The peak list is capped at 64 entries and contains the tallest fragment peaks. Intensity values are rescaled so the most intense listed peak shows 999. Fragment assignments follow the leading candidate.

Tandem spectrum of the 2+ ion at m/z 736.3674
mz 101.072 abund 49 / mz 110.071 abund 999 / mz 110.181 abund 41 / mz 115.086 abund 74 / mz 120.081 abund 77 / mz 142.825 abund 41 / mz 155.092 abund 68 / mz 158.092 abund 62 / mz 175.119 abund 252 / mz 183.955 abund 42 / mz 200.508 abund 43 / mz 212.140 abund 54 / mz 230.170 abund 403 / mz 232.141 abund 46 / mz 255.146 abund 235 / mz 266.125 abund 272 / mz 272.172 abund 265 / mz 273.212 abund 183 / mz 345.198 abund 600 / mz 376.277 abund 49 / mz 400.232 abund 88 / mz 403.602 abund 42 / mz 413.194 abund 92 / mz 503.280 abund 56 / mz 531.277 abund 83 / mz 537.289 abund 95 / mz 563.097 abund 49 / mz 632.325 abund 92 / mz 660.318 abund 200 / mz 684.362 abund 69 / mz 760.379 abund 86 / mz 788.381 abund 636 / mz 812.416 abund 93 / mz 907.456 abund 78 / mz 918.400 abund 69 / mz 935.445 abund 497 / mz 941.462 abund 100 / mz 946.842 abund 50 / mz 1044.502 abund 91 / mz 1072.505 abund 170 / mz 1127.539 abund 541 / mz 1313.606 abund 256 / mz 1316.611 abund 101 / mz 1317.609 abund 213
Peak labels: 175.119: y1+ +R | 272.172: y2+ +P | 400.232: y3+ +Q | 537.289: y4+ +H | 684.362: y5+ +F | 812.416: y6+ +Q | 941.462: y7+ +E | 1127.539: y8+ +W | 345.198: b1+ +[TMT6plex]-D | 531.277: b2+ +W | 660.318: b3+ +E | 788.381: b4+ +Q | 935.445: b5+ +F | 1072.505: b6+ +H | 158.092: y1-NH3+ | 255.146: y2-NH3+ | 503.280: a2+ | 632.325: a3+ | 760.379: a4+ | 907.456: a5+ | 266.125: int HQ | 413.194: int QFH | 101.072: Imm-Q | 110.071: Imm-H | 120.081: Imm-F | 230.170: cleaved tag
Assignment: [TMT6plex]-DWEQFHQPR
Reliability: 0.99
Mods: a TMT 6/10/11-plex tag on the N-terminus
Share of listed intensity explained: 80%
Bonds covered: 8 of 8
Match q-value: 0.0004
Protein: dCTP pyrophosphatase 1 (DCTPP1, Q9H773)
Protein positions: 46-54
Order taken from the database: none

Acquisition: Origin (species): Homo sapiens. Kinobeads competition pull-down with PARP inhibitors (olaparib, talazoparib, niraparib) in a lysate mix of human cell lines and placenta, in a 9-point dose-response with TMT quantification. The aim is to find kinase off-targets of each inhibitor. Sample details: material: lysate mix of HEK293, K-562, HepG2 cells and placenta; method: kinobeads pull-down, TMT labelled. Digestion enzyme: trypsin.